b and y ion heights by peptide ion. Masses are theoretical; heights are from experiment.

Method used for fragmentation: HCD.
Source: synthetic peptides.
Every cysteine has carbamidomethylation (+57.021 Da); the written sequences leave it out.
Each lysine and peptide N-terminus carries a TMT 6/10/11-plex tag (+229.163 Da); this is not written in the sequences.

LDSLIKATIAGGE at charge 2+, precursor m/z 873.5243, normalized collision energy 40
148.06	50	y1
205.08	70	y2
262.10	40	y3
333.14	50	y4
343.25	280	b1
458.28	859	b2
545.31	470	b3
564.87	579	b6(2+)
600.39	649	b7(2+)
650.92	999	b8(2+)
658.40	689	b4
707.46	310	b9(2+)
742.98	240	b10(2+)
771.48	589	b5
800.00	60	b12(2+)
975.57	160	y8
1088.65	70	y9
1128.74	70	b6
1199.78	30	b7
1201.74	10	y10
1288.77	60	y11
1300.82	20	b8
1403.79	30	y12

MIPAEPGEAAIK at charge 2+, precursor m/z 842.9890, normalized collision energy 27
361.21	300	b1
376.28	410	y1
474.29	999	b2
489.36	50	y2
560.40	50	y3
606.35	120	y10(2+)
631.43	60	y4
642.38	50	b4
662.89	70	y11(2+)
771.43	300	b5
914.55	390	y7
1054.54	40	b8
1125.58	190	b9
1196.62	270	b10
1211.68	709	y10
1309.70	230	b11
1324.77	50	y11

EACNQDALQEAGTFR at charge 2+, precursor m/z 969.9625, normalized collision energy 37
175.12	430	y1
322.19	120	y2
359.21	819	b1
423.24	50	y3
430.25	370	b2
480.26	160	y4
551.29	589	y5
590.28	290	b3
680.34	160	y6
704.32	230	b4
808.39	150	y7
832.38	160	b5
921.48	120	y8
947.41	789	b6
992.52	999	y9
1018.45	440	b7
1107.54	150	y10
1131.53	250	b8
1235.60	90	y11
1259.59	120	b9
1349.64	100	y12
1388.63	80	b10
1459.67	30	b11
1509.68	120	y13
1516.69	20	b12
1580.71	190	y14

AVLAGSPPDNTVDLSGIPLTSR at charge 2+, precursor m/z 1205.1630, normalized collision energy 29
175.12	60	y1
262.15	30	y2
363.20	30	y3
400.28	410	b2
513.36	420	b3
573.34	490	y5
584.40	450	b4
641.42	280	b5
686.42	30	y6
728.45	999	b6
743.44	70	y7
825.50	10	b7
830.47	100	y8
841.44	370	y16(2+)
943.56	509	y9
1037.58	250	b9
1058.58	100	y10
1151.63	50	b10
1157.65	40	y11
1252.67	40	b11
1258.70	40	y12
1351.74	60	b12
1372.74	370	y13
1466.77	210	b13
1487.77	50	y14
1579.85	40	b14
1584.82	120	y15
1666.88	20	b15
1681.88	669	y16
1723.91	40	b16
1768.91	110	y17
1825.93	250	y18
1836.99	130	b17
1896.97	160	y19

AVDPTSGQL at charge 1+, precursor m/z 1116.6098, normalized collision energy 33
301.21	140	b1
400.28	150	b2
515.30	999	b3
602.31	80	y6
612.36	20	b4
713.40	60	b5
717.34	10	y7
800.44	50	b6
857.46	40	b7
985.52	60	b8